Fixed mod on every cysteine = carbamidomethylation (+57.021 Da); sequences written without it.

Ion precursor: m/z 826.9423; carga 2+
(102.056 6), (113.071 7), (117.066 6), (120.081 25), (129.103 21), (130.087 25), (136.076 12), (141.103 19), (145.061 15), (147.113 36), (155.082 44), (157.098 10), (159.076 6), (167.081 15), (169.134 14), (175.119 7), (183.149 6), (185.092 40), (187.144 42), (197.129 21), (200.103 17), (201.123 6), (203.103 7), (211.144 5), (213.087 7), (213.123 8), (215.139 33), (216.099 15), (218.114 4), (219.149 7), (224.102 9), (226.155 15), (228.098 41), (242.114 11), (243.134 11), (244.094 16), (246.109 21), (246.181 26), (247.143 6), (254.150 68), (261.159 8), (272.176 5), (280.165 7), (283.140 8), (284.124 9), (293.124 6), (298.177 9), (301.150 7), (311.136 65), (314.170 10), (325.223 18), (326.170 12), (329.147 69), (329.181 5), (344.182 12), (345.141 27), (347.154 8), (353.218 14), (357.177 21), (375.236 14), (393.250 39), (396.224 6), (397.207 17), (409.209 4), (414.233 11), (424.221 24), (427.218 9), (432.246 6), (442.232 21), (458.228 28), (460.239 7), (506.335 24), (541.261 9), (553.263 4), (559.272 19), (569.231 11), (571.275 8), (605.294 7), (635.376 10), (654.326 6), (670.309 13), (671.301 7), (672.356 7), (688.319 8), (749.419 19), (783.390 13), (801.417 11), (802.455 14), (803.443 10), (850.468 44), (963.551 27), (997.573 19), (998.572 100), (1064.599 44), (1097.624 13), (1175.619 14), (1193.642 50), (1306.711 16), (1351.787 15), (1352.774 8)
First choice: SGTTLETLTNELFVK
Assignment confidence: confident
PTMs: none | Formula: C73H121N17O26 | Monoisotopic mass: 1651.8669 Da | Error: +1.9 ppm | Explained intensity: 41% | Cleavages seen: 13 of 14 | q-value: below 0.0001
Matched peaks: b4-H2O+ at 329.147, y10+ at 1193.642, y7+ at 850.468, y9+ at 1064.599, b3-H2O+ at 228.098, y3+ at 393.250, y1+ at 147.113, int(LTNE) at 458.228, int(TNE) at 345.141, y8+ at 963.551, y2+ at 246.181, y1-NH3+ at 130.087, F immonium at 120.081, y4+ at 506.335, b3+ at 246.109, y1-H2O+ at 129.103, b5-H2O+ at 442.232, int(NEL) at 357.177, y6+ at 749.419, b2+ at 145.061, y3-H2O+ at 375.236, int(TLE-H2O) at 326.170, int(TLE) at 344.182, y5+ at 635.376, b4+ at 347.154, b6-H2O+ at 571.275, b5+ at 460.239, E immonium at 102.056, a2+ at 117.066, a5+ at 432.246, int(LTN) at 329.181, a3+ at 218.114

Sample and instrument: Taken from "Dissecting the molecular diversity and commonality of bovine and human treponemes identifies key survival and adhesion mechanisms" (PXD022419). Peptides were produced with trypsin as the protease. The spectra were recorded on Q Exactive.